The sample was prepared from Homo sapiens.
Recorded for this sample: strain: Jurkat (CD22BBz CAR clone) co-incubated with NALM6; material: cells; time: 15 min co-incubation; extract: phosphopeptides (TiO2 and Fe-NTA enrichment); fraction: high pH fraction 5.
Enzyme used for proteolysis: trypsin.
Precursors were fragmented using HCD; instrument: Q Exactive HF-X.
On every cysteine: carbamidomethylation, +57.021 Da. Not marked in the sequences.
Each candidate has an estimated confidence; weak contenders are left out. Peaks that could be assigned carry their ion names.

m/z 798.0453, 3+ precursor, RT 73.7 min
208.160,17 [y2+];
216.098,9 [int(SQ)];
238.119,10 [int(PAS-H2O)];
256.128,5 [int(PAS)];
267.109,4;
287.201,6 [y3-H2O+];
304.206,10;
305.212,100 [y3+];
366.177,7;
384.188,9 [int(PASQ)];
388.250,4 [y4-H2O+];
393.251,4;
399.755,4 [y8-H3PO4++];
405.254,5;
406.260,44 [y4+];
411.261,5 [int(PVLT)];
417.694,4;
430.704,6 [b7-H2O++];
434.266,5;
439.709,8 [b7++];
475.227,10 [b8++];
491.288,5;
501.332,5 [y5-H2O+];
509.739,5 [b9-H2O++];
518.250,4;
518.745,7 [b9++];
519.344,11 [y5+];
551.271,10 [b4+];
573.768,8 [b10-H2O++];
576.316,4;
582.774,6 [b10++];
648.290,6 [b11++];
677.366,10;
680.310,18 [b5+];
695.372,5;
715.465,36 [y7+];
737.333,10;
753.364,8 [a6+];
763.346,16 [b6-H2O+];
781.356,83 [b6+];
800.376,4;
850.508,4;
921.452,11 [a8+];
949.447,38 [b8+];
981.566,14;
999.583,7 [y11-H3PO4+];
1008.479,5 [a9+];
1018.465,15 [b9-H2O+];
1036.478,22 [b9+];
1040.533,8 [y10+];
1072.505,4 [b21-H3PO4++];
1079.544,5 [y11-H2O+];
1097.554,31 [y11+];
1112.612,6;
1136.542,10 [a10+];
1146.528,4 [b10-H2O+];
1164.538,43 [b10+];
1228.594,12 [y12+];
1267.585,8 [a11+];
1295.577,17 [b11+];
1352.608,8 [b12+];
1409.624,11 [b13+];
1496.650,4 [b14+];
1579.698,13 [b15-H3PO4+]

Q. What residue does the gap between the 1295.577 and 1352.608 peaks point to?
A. The gap is 57.031, which matches glycine (G), residue mass 57.021.

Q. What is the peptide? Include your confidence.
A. SR(+6)WDETPASQMGGST(ph)PVLTPGK(+4)
Est. probability: 95%

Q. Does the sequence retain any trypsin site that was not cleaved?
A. There are none.

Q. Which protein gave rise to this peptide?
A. Splicing factor 3B subunit 1 (SF3B1, O75533), residues 336 to 357.